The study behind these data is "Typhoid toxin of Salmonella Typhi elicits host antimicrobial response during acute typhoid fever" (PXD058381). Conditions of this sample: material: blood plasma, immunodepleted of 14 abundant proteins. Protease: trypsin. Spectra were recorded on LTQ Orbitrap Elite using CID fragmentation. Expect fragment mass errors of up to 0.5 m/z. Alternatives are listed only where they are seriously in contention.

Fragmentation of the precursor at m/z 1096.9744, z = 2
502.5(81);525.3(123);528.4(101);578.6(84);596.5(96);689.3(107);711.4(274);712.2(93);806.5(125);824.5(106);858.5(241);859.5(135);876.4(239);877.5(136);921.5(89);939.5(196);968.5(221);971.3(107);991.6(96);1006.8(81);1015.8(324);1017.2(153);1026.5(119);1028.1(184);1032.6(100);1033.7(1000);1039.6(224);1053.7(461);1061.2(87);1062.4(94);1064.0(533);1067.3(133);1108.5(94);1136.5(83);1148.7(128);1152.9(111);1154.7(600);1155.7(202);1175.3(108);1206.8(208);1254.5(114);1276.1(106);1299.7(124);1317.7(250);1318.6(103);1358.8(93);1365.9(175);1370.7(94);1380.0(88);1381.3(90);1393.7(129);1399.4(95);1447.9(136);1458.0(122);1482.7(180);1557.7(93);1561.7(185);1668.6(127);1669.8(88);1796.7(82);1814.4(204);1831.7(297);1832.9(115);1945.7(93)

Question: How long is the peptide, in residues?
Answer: 18 amino acid residues.

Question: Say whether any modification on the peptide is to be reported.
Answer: Reportable modification: yes; formylation on the N-terminus.

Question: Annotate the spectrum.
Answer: y4 525.3, y5 +A 596.5, y6 +D 711.4, y7 +L 824.5, y8 +D 939.5, y10 +SQ 1154.7, y11 +Y 1317.7, y16++ 968.5, y17++ +Q 1032.6, b7 876.4, b8 +Y 1039.6, b10 +SQ 1254.5, b12 +DL 1482.7, b14 +DA 1668.6, b15 +Y 1831.7, y7-H2O 806.5, y8-H2O 921.5, y11-H2O 1299.7, b7-H2O 858.5, b9-H2O 1108.5, y6 iso1 712.2, b7 iso1 877.5, y10 iso1 1155.7, y11 iso1 1318.6, b14 iso1 1669.8, b15 iso1 1832.9

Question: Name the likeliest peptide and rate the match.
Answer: [+27.9949]-TQFNNNEYSQDLDAYNTK
Assignment confidence: fairly confident
Other contenders: none

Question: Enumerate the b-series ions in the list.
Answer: b7, b8, b10, b12, b14 and b15.

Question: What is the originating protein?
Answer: Apolipoprotein B-100 (APOB, P04114), residues 1985 to 2002.